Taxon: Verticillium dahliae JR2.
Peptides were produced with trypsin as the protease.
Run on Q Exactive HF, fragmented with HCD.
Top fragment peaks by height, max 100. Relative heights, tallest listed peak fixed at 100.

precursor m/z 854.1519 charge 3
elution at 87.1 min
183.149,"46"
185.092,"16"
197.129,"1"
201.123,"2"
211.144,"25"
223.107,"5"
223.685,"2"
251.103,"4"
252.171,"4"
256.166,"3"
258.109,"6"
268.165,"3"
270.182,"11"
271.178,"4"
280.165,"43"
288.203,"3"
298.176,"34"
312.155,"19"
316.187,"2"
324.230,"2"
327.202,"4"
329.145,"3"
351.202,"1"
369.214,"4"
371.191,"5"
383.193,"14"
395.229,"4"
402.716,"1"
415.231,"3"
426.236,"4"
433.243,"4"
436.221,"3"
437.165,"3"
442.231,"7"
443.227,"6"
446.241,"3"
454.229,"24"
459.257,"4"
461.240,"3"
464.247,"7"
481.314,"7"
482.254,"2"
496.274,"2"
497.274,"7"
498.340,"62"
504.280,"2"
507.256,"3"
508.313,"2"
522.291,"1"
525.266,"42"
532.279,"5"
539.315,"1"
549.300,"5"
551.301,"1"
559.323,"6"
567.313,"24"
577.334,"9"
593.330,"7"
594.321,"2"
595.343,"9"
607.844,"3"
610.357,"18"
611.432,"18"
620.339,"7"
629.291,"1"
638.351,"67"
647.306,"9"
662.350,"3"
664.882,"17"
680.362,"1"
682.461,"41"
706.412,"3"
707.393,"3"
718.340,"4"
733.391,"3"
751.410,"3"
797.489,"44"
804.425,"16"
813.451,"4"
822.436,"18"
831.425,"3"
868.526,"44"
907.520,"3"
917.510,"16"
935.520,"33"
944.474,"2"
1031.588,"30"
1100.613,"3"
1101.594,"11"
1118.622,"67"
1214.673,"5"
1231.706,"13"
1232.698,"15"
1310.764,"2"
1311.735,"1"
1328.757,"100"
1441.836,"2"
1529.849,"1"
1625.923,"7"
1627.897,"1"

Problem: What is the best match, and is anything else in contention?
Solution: APVDAAIPSIPSIPISYADALPILR
Reliability: 99%

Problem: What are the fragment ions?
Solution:
y2	288.203
y4	498.340
y6	682.461
y7	797.489
y8	868.526
y9	1031.588
y10	1118.622
y11	1231.706
y12	1328.757
y12^2	664.882
y13	1441.836
y15	1625.923
b3	268.165
b4	383.193
b5	454.229
b6	525.266
b7	638.351
b9	822.436
b10	935.520
b13	1232.698
b16	1529.849
y2-NH3	271.178
y4-NH3	481.314
y10-H2O	1100.613
y10-NH3^2	551.301
y11-NH3^2	607.844
b5-H2O	436.221
b6-H2O	507.256
b7-H2O	620.339
b9-H2O	804.425
b10-H2O	917.510
b12-H2O	1101.594
b13-H2O	1214.673
b14-H2O	1311.735
a5	426.236
a6	497.274
a7	610.357
a10	907.520
internal-IP-CO	183.149
internal-PS	185.092
internal-PV	197.129
internal-SI	201.123
internal-IP	211.144
internal-SY-CO	223.107
internal-SY	251.103
internal-AAI	256.166
internal-DAA	258.109
internal-IPS-H2O	280.165
internal-IPS	298.176
internal-PVD	312.155
internal-IPI	324.230
internal-AIPS	369.214
internal-DAAI	371.191
internal-PSIP	395.229
internal-SYAD	437.165
internal-PISY	461.240
internal-PSIPI	508.313
internal-PISYA	532.279
internal-PVDAAI	567.313
internal-PSIPSI	595.343
internal-PISYAD	647.306

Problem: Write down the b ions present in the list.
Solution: b3, b4, b5, b6, b7, b9, b10, b13 and b16.

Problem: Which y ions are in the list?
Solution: y2, y4, y6, y7, y8, y9, y10, y11, y12, y13 and y15.

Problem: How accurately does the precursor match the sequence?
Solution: Against the calculated m/z of 854.1510, the error is +1.0 ppm.